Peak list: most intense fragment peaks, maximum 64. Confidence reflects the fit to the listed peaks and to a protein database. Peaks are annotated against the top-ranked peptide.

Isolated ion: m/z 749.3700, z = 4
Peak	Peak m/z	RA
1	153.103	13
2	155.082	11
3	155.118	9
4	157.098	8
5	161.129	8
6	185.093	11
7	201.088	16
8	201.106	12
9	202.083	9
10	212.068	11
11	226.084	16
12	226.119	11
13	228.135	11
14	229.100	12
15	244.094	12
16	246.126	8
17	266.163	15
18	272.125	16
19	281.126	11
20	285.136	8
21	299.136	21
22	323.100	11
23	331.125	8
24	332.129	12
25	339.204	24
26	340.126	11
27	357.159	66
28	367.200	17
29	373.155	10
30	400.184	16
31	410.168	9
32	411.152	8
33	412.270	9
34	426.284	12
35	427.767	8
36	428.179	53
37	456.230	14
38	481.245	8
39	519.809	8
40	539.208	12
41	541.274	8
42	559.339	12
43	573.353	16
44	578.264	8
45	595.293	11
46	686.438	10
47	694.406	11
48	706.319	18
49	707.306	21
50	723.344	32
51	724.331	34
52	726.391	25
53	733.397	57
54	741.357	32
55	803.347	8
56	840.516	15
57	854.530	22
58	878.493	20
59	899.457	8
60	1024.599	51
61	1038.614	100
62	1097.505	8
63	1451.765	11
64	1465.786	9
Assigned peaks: 412.270 = y3; 559.339 = y4; 840.516 = y7; 1024.599 = y9; 1451.765 = y13; 726.391 = y13++; 201.088 = b2; 272.125 = b3; 741.357 = b7; 1097.505 = b10; 367.200 = b4-H2O; 481.245 = b5-H2O; 595.293 = b6-H2O; 723.344 = b7-H2O; 724.331 = b7-NH3; 281.126 = int. PSN-H2O; 299.136 = int. PSN; 331.125 = int. SNE; 357.159 = int. QPM; 428.179 = int. EPSN; 456.230 = int. PMQV; 694.406 = int. PALFHK
Peptide: EAALNNQPMQVM(ox)AEPSNEPSPALFHKK
Reliability: 0.70
Next best: EAALNNQPM(ox)QVMAEPSNEPSPALFHKK, 0.15
Source protein: Histone-lysine N-methyltransferase SMYD1 (SMYD1, Q8NB12)
Protein positions: 463-489
Precursor neutral mass: 2993.451 Da

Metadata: The sample is from Homo sapiens. Proteolysis: trypsin. Fragmentation = HCD.